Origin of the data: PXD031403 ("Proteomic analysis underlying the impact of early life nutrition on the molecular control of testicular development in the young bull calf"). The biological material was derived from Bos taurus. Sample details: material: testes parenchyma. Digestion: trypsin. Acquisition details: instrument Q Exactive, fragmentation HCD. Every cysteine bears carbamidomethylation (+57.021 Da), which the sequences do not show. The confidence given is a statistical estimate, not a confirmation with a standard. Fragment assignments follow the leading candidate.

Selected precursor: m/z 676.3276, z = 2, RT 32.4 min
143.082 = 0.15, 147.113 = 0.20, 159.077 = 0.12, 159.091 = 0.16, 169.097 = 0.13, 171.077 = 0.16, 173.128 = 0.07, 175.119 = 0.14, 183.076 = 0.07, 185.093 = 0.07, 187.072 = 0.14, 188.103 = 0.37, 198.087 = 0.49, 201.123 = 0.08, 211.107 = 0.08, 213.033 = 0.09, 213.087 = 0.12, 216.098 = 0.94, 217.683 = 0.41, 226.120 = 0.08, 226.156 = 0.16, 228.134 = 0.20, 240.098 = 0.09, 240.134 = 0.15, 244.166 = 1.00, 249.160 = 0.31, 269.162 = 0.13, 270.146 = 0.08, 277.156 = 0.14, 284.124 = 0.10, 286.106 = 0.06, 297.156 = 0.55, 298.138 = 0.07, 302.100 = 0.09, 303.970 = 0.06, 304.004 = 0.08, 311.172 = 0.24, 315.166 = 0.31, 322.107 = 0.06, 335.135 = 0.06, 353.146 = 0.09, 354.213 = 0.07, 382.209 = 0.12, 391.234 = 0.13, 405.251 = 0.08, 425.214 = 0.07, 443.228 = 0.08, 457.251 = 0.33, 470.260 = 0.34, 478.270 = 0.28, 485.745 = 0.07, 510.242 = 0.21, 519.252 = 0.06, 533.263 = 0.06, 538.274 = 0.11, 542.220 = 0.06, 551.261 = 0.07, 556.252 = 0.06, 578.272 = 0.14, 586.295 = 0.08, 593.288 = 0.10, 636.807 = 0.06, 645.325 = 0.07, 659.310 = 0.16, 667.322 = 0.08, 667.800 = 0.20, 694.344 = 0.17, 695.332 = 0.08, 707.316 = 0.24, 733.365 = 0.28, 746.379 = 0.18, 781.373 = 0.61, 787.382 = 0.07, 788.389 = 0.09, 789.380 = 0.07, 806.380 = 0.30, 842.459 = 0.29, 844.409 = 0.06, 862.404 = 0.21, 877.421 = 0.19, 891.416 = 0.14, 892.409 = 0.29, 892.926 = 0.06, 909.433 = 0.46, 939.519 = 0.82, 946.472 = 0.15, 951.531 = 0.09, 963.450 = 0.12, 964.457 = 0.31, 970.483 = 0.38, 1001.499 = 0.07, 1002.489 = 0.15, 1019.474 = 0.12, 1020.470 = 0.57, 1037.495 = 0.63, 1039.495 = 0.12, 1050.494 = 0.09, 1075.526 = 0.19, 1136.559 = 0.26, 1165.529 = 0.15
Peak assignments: 244.166 y2, 216.098 b2, 1037.495 y9, 781.373 y7, 1020.470 y9-NH3, 297.156 b3-H2O, 198.087 b2-H2O, 909.433 y8, 188.103 a2, 315.166 b3, 892.409 y8-NH3, 478.270 y4, 1136.559 y10, 510.242 y9-H2O 2+, 228.134 internal-VQ, 147.113 y1, 694.344 y6, 226.156 y2-H2O, 891.416 y8-H2O, 391.234 y3, 1019.474 y9-H2O, 593.288 y5, 201.123 internal-TV, 667.322 parent-H2O 2+, 443.228 b4, 173.128 internal-TV-CO, 425.214 b4-H2O, 298.138 b3-NH3, 519.252 y9 2+
First choice: NTVQQSTDSFPK - 99%
PTMs: none
Formula: C57H90N16O22
Monoisotopic mass: 1350.6416 Da
Mass error: -0.7 ppm
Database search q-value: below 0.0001
Taxon: Bos taurus
Order not shown by the fragments: N1-T2